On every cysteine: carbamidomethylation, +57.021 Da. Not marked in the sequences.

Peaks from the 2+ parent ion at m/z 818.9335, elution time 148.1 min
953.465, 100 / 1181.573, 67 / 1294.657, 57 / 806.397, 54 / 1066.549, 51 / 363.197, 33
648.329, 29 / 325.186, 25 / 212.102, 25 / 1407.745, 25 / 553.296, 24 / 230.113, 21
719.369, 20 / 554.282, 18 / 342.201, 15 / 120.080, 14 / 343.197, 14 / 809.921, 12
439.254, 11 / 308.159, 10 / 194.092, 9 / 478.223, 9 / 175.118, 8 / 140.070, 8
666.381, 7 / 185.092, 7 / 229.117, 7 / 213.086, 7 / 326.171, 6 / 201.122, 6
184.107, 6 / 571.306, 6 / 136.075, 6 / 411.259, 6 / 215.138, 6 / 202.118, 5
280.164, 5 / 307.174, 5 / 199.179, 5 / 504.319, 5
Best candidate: QTILDIFSAGIDTSR - near certain
Modifications: none | Precursor error: +3.4 ppm | Precursor neutral mass: 1635.852 Da | Stretches of unproven order: Q1-T2, G10-I11, T13-S14
Fragment annotation: y1 = 175.12, y3 = 363.20, y4 = 478.22, y6 = 648.33, y7 = 719.37, y8 = 806.40, y9 = 953.47, y10 = 1066.55, y11 = 1181.57, y12 = 1294.66, y13 = 1407.75, b2 = 230.11, b3 = 343.20, b5 = 571.31, b2-H2O = 212.10, b2-NH3 = 213.09, b3-H2O = 325.19, b3-NH3 = 326.17, b4-NH3 = 439.25, b5-H2O = 553.30, b5-NH3 = 554.28, b6-H2O = 666.38, a2 = 202.12, precursor-H2O^2+ = 809.92, int LD-CO = 201.12, int TI = 215.14, int LD = 229.12, int ILD = 342.20, immonium F = 120.08

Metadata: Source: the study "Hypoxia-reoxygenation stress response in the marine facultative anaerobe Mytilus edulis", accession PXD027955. The sample was sourced from Mytilus edulis. The sample: material: digestive gland mitochondria; extract: phosphoprotein enrichment; treatment: hypoxia-reoxygenation (10 min anoxia, 15 min reoxygenation). For digestion, trypsin was used. Data acquired on Q Exactive.